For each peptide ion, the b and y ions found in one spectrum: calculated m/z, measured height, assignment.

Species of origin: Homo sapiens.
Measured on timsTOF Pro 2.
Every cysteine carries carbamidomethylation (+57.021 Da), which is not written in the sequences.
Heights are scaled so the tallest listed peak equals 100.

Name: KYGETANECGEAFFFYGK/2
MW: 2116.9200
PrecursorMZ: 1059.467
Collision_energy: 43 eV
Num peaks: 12
367.198 50 y3
514.266 98 y4
661.334 100 y5
764.357 53 b7
879.440 22 y7
893.400 60 b8
1053.431 47 b9
1065.504 17 y9
1110.452 67 b10
1225.535 71 y10
1310.532 53 b12
1457.600 48 b13

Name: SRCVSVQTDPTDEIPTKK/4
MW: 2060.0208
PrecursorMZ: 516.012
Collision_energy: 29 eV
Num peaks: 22
237.158 43 y4^2+
275.208 42 y2
295.639 54 b5^2+
404.171 37 b3
473.308 100 y4
503.239 4 b4
514.785 67 y9^2+
565.767 67 b10^2+
572.298 17 y10^2+
586.392 41 y5
590.271 43 b5
622.822 12 y11^2+
686.851 71 y12^2+
689.340 80 b6
715.435 26 y6
817.398 40 b7
830.462 46 y7
931.509 28 y8
1028.562 56 y9
1033.473 16 b9
1231.574 28 b11
1244.637 47 y11

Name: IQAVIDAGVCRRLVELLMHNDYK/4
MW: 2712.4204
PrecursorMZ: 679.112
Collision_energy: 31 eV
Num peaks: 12
242.150 78 b2
310.176 100 y2
313.187 38 b3
338.656 74 y5^2+
425.203 50 y3
539.246 60 y4
676.305 40 y5
897.506 74 b16^2+
920.429 31 y7
1019.569 60 b18^2+
1033.514 42 y8
1145.120 65 b20^2+

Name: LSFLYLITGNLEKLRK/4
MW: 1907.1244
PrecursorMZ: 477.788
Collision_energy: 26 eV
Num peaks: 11
348.192 18 b3
416.298 35 y3
450.785 27 y7^2+
529.819 11 y9^2+
586.362 100 y10^2+
624.339 31 b5
673.436 18 y5
737.423 49 b6
786.520 31 y6
957.584 41 y8
1058.632 26 y9

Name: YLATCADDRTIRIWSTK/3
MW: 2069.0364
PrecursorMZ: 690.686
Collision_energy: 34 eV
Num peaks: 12
277.155 24 b2
580.849 100 y9^2+
638.362 47 y10^2+
680.307 25 b6
695.875 42 y11^2+
795.334 18 b7
811.409 26 y13^2+
861.933 28 y14^2+
897.452 51 y15^2+
911.949 23 b15^2+
953.994 90 y16^2+
962.473 57 b16^2+

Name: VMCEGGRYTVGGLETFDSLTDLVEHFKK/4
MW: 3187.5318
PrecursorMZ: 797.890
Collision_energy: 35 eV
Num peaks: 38
231.116 40 b2
391.147 31 b3
395.670 40 b7^2+
508.282 67 y8^2+
520.189 33 b4
527.726 47 b9^2+
558.806 46 y9^2+
559.335 19 y4
577.211 25 b5
577.260 47 b10^2+
605.771 47 b11^2+
615.348 36 y10^2+
634.282 28 b12^2+
688.378 46 y5
690.824 54 b13^2+
716.378 23 y12^2+
787.446 48 y6
789.912 40 y13^2+
790.333 31 b7
840.436 8 y14^2+
900.530 37 y7
904.957 55 y15^2+
961.499 43 y16^2+
980.432 23 b18^2+
990.010 26 y17^2+
1015.557 17 y8
1018.520 100 y18^2+
1054.444 40 b9
1068.055 31 y19^2+
1116.605 46 y9
1118.578 84 y20^2+
1153.513 9 b10
1200.110 26 y21^2+
1201.554 27 b22^2+
1229.689 10 y10
1267.556 29 b12
1316.721 26 y11
1509.682 25 b14

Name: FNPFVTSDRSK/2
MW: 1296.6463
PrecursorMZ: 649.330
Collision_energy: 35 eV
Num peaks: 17
262.119 18 b2
359.171 26 b3
390.246 15 y3
505.273 12 y4
506.240 10 b4
592.305 31 y5
605.308 9 b5
693.353 100 y6
706.356 7 b6
792.421 20 y7
793.388 11 b7
908.415 7 b8
939.489 46 y8
1036.542 94 y9
1064.516 8 b9
1150.585 5 y10
1151.548 5 b10

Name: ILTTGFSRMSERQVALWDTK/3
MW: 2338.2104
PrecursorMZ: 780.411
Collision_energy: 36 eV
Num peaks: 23
248.160 53 y2
328.223 48 b3
363.187 38 y3
429.271 35 b4
549.267 40 y4
558.812 44 y9^2+
633.361 33 b6
662.351 47 y5
690.359 12 b12^2+
732.369 57 y12^2+
733.388 33 y6
754.388 42 b13^2+
839.441 38 b15^2+
895.983 42 b16^2+
955.981 24 y16^2+
960.515 17 y8
989.022 24 b17^2+
1006.505 30 y17^2+
1046.536 100 b18^2+
1057.028 69 y18^2+
1097.060 29 b19^2+
1113.570 53 y19^2+
1223.609 28 b11